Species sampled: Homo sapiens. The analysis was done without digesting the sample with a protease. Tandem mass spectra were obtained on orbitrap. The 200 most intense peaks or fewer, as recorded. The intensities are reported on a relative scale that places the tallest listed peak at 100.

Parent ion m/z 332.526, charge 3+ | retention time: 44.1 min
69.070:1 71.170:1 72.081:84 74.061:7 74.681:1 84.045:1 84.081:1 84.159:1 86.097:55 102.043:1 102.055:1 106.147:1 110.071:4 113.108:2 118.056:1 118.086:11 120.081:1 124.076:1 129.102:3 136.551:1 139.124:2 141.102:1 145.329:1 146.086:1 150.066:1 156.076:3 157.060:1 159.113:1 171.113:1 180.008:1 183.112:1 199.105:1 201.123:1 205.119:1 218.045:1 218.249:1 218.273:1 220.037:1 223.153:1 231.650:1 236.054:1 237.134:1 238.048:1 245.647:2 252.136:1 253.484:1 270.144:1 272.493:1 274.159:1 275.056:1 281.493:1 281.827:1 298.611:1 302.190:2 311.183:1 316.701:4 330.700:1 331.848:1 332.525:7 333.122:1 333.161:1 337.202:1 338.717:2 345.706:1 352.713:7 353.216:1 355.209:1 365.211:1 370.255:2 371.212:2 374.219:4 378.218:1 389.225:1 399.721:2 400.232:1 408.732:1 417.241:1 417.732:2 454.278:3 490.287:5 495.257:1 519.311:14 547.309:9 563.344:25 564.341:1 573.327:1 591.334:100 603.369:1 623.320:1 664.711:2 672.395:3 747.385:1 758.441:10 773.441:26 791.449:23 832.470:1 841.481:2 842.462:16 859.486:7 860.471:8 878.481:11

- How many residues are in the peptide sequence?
  Peptide length = 9 residues.

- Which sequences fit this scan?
  1. TPRVHISSV (prob. 0.99)

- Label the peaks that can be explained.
  591.33: b5, 72.08: imm. V, 86.10: imm. L/I, 773.44: b7-H2O, 563.34: a5, 791.45: b7, 118.09: y1, 878.48: b8, 860.47: b8-H2O, 74.06: a1, 352.71: b6++, 332.53: precursor+++, 490.29: int. PRVH, 110.07: imm. H, 454.28: b4, 201.12: int. IS, 355.21: b3, 573.33: b5-H2O, 603.37: int. PRVHI, 237.13: int. VH, 183.11: int. IS-H2O, 171.11: a2, 353.22: b6++ isotope, 205.12: y2, 199.11: b2, 337.20: b3-H2O

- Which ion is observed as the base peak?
  m/z 591.334 is labelled b5, which refers to the first 5 residues (TPRVH), charge 1+.